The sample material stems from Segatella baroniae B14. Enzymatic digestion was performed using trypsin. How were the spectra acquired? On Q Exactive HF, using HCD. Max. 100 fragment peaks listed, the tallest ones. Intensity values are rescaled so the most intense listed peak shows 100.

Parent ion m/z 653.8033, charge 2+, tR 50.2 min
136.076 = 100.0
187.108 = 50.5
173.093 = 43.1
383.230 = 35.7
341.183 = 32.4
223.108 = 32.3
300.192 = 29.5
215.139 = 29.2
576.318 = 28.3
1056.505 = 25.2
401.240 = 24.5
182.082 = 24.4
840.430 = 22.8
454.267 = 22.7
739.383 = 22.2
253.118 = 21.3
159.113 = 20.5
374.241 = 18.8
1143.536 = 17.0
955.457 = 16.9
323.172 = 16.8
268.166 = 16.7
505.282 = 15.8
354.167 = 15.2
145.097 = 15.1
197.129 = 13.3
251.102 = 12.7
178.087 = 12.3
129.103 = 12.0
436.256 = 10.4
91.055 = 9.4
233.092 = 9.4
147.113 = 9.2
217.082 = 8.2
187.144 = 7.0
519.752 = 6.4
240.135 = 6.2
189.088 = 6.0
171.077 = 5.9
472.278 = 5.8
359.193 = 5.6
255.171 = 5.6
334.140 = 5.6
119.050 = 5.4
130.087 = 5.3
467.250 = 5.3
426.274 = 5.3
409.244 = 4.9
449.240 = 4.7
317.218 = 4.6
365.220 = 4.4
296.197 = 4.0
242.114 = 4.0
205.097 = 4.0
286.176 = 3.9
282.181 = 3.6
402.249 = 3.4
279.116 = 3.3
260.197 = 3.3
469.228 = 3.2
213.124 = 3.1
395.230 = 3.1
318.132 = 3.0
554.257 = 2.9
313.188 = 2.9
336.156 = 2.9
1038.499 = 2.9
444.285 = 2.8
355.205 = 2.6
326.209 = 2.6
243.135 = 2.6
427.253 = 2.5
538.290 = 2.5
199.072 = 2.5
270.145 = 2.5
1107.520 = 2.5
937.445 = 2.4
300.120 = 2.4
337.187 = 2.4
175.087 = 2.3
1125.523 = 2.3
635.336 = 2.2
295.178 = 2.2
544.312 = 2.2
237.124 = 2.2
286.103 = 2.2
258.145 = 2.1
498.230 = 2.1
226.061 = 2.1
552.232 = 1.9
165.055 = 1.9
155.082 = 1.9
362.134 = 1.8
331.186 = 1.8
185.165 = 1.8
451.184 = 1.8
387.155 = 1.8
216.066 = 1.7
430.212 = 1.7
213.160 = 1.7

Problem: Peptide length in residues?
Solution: 12 amino acid residues.

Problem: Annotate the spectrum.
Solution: 147.113 -> y1; 260.197 -> y2; 317.218 -> y3; 374.241 -> y4; 505.282 -> y5; 576.318 -> y6; 739.383 -> y7; 840.430 -> y8; 955.457 -> y9; 1056.505 -> y10; 1143.536 -> y11; 251.102 -> b2; 129.103 -> y1-H2O; 130.087 -> y1-NH3; 300.192 -> y3-NH3; 937.445 -> y9-H2O; 469.228 -> y9-H2O 2+; 1038.499 -> y10-H2O; 519.752 -> y10-H2O 2+; 1125.523 -> y11-H2O; 233.092 -> b2-H2O; 334.140 -> b3-H2O; 223.108 -> a2; 300.120 -> int TDT-H2O; 318.132 -> int TDT; 336.156 -> int TYA; 451.184 -> int DTYA; 136.076 -> imm(Y)

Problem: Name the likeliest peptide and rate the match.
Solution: YSTDTYAMGGIK [secure]